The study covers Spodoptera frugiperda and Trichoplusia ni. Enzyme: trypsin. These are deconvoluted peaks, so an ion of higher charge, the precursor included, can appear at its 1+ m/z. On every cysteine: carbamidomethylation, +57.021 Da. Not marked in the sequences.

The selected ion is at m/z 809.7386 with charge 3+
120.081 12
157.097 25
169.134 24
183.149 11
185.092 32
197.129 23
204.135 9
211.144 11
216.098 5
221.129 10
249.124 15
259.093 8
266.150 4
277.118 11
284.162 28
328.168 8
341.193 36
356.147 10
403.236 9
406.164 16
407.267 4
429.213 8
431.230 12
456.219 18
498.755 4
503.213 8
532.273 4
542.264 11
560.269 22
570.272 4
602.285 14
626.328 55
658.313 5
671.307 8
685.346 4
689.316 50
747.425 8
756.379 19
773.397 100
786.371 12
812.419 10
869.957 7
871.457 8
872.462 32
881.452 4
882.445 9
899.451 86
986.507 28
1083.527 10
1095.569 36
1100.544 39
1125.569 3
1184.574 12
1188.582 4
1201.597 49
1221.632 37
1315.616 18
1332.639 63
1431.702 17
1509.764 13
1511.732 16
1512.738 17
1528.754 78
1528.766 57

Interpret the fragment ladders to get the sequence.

At charge 3+, a precursor m/z of 809.7386 gives a neutral mass of 2426.194 Da.

y series, read from the C-terminus, starting from water plus a proton (19.018):
y2 204.135: +185.117 = a gap (could be G + K, in either order)
y3 341.193: +137.058 = H
y4 456.219: +115.026 = D
y6 626.328: +170.109 = a gap (could be A + V, or G + L/I, in either order)
y7 773.397: +147.069 = F
y8 872.462: +99.065 = V
y9 986.507: +114.045 = N
y10 1100.544: +114.037 = N
y11 1201.597: +101.053 = T
y12 1332.639: +131.042 = M
y13 1431.702: +99.063 = V
y14 1528.754: +97.052 = P
Gap from the last y ion to MH+: 898.45 = an unread stretch

b series, read from the N-terminus, beginning at a proton (1.007):
b2 185.092: +184.085 = a gap (could be P + S, in either order)
b3 284.162: +99.070 = V
b4 431.230: +147.068 = F
b5 560.269: +129.039 = E
b6 689.316: +129.047 = E
b7 786.371: +97.055 = P
b8 899.451: +113.080 = L/I
b10 1095.569: +196.118 = a gap (could be P + V, in either order)

From these steps alone: <gap 184.085>VFEEPLPVMTNNVF<gap 170.109>DH<gap 185.117>. I and L are not distinguished.

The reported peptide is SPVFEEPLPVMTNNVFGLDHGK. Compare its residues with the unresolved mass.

- SP: calculated 184.085, observed 184.085
- GL: calculated 170.106, observed 170.109
- GK: calculated 185.116, observed 185.117
Calculated mass 2426.194 Da; observed 2426.194 Da.

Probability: 0.95
Peak labels: {"immonium F": 120.081, "a2": 157.097, "internal PV-CO": 169.134, "internal PL-CO": 183.149, "b2": 185.092, "internal PV": 197.129, "y2": 204.135, "internal PL": 211.144, "internal TN": 216.098, "internal FE-CO": 249.124, "internal EE": 259.093, "b3-H2O": 266.150, "internal FE": 277.118, "b3": 284.162, "internal PVM": 328.168, "y3": 341.193, "internal EEP": 356.147, "a4": 403.236, "internal FEE": 406.164, "internal PLPV": 407.267, "internal TNNV": 429.213, "b4": 431.230, "y4": 456.219, "internal FEEP": 503.213, "a5": 532.273, "b5-H2O": 542.264, "b5": 560.269, "internal PVFEE": 602.285, "y6": 626.328, "y12-NH3++": 658.313, "b6-H2O": 671.307, "b6": 689.316, "y7-NH3": 756.379, "y7": 773.397, "b7": 786.371, "y15-H2O++": 812.419, "y16++": 869.957, "a8": 871.457, "y8": 872.462, "b8-H2O": 881.452, "b8": 899.451, "y9": 986.507, "y10-NH3": 1083.527, "b10": 1095.569, "y10": 1100.544, "y11-NH3": 1184.574, "y11": 1201.597, "y12-NH3": 1315.616, "y12": 1332.639, "y13": 1431.702, "y14-NH3": 1511.732, "y14-NH3 13C": 1512.738, "y14": 1528.754}